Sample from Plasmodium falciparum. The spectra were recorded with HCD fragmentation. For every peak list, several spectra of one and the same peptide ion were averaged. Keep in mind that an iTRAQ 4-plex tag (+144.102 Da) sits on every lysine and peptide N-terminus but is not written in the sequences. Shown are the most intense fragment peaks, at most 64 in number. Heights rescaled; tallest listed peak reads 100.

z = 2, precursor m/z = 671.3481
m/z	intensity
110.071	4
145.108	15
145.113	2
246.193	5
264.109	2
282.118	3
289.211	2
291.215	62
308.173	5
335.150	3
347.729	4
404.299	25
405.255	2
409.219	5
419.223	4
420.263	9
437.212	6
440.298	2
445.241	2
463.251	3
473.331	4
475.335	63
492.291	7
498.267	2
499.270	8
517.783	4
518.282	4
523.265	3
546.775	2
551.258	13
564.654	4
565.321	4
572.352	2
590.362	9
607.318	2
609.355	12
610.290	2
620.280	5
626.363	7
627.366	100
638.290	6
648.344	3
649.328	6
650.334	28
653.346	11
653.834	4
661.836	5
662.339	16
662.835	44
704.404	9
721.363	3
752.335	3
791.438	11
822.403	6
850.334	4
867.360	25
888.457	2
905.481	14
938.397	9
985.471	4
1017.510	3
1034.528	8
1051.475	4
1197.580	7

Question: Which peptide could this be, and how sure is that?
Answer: {"YENSNDALK": "99%"}

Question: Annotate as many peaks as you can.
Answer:
291.22	y(1)
404.30	y(2)
475.34	y(3)
590.36	y(4)
704.40	y(5)
791.44	y(6)
905.48	y(7)
1034.53	y(8)
308.17	b(1)
437.21	b(2)
551.26	b(3)
638.29	b(4)
752.34	b(5)
867.36	b(6)
938.40	b(7)
1051.48	b(8)
572.35	y(4)-H2O
888.46	y(7)-NH3
620.28	b(4)-H2O
850.33	b(6)-NH3
409.22	a(2)
523.27	a(3)
610.29	a(4)
662.34	parent-H2O(2+)
662.84	parent-NH3(2+)
145.11	intact tag